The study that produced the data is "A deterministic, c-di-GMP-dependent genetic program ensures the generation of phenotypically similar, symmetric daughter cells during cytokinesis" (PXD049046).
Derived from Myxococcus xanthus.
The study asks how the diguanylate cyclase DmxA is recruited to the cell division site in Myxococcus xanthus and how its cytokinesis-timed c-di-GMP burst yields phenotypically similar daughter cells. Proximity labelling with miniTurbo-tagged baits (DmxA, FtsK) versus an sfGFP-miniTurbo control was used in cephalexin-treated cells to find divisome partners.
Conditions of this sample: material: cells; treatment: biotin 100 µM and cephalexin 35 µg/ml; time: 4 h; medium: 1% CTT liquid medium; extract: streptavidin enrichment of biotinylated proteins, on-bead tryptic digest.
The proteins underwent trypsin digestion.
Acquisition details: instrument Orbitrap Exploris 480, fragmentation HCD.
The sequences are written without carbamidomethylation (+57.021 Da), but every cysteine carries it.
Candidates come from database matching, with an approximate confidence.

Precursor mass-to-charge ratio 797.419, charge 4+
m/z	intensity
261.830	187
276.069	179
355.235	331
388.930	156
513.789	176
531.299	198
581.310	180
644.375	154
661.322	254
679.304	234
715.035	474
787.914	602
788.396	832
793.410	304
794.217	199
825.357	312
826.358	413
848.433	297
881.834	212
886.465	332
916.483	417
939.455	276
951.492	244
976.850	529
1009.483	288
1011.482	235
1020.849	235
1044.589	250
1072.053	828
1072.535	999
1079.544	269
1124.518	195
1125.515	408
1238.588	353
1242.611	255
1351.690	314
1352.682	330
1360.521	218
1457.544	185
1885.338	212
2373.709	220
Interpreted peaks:
951.49	y8
1079.54	y9
1242.61	y10
1072.05	y19(2+)
715.04	y19(3+)
848.43	y23(3+)
531.30	b5
644.38	b6
916.48	b9
1044.59	b10
513.79	b10-H2O(2+)
355.24	internal-ALLG
Suggested sequence: KMSALLGNTKPGASLSFQLYQDVKDAFTR [0.90]
Monoisotopic mass: 3185.6543 Da | Matched intensity: 29% | Bond coverage: 7 of 28 | Observed mass: 3185.647 Da